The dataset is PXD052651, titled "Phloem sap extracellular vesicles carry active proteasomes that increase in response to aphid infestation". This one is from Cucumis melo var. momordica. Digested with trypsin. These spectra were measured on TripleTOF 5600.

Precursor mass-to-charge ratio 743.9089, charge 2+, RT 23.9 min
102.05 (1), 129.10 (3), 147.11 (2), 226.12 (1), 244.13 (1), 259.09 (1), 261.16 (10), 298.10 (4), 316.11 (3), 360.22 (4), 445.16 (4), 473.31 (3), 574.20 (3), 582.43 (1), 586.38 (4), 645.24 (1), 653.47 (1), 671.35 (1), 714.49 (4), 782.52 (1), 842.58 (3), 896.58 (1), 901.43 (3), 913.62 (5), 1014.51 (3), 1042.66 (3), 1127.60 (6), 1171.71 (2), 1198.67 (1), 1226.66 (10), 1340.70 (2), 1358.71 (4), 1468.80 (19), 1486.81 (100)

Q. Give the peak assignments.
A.
147.11 → y1 +K
261.16 → y2 +N
360.22 → y3 +V
473.31 → y4 +L
714.49 → y6 +KL
842.58 → y7 +K
913.62 → y8 +A
1042.66 → y9 +E
1171.71 → y10 +E
316.11 → b3 +(+42.01)-GSE
445.16 → b4 +E
574.20 → b5 +E
645.24 → b6 +A
901.43 → b8 +KK
1014.51 → b9 +L
1127.60 → b10 +L
1226.66 → b11 +V
1340.70 → b12 +N
129.10 → y1-H2O
244.13 → y2-NH3
298.10 → b3-H2O
1198.67 → a11
1486.81 → prec
102.05 → imm E

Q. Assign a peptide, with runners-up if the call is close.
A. (+42.01)-GSEEEAKKLLVNK
ID confidence: 99%

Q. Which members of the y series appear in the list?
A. y1, y2, y3, y4, y6, y7, y8, y9 and y10.